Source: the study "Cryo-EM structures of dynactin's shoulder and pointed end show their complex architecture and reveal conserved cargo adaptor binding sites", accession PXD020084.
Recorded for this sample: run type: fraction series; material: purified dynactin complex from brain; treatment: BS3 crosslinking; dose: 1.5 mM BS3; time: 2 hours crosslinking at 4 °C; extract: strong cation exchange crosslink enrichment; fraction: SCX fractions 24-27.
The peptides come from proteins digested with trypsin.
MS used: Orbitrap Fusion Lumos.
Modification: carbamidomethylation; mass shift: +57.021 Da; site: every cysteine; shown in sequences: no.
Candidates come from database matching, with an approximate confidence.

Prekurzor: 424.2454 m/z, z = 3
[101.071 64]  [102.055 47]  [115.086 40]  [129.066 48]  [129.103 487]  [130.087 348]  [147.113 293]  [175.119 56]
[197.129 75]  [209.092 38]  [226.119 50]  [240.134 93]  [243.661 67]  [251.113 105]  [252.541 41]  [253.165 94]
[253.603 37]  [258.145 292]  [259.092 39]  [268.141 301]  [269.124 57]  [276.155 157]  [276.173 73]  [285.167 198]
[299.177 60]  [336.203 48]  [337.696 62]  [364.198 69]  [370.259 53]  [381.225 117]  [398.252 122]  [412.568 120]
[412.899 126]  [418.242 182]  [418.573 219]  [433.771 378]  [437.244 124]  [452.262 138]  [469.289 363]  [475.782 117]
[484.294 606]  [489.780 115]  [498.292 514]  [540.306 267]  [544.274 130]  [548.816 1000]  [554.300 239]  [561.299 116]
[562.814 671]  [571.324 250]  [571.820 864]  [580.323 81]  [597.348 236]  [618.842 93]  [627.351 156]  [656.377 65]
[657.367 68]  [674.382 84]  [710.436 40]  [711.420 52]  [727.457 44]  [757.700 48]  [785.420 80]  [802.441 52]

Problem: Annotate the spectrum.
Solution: {"y1 +K": 147.113, "y2 +E": 276.155, "y4 +RE": 561.299, "y5 +I": 674.382, "y5^2": 337.696, "y6 +Q": 802.441, "y7^2 +A": 437.244, "b2 +QR": 285.167, "b3 +L": 398.252, "b4 +A": 469.289, "b5 +Q": 597.348, "b5^2": 299.177, "b6 +I": 710.436, "b7^2 +R": 433.771, "b8^2 +E": 498.292, "b9^2 +E": 562.814, "y1-18": 129.103, "y1-17": 130.087, "y2-18": 258.145, "y4-17": 544.274, "y5-18": 656.377, "y6-17": 785.420, "b2-17": 268.141, "b3-17": 381.225, "b4-17": 452.262, "b5-17": 580.323, "b8-17^2": 489.780, "b9-17^2": 554.300, "a1": 101.071, "a3": 370.259, "precursor-18^3": 418.242, "precursor-17^3": 418.573, "internal EE": 259.092, "Imm-E": 102.055}

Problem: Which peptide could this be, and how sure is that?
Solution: QRLAQIREEK
ID confidence: 0.99

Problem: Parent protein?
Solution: Cytoplasmic dynein 1 intermediate chain 2 (DYNC1I2, Q13409), residues 16 to 25 (other genes whose proteins hold it: 1).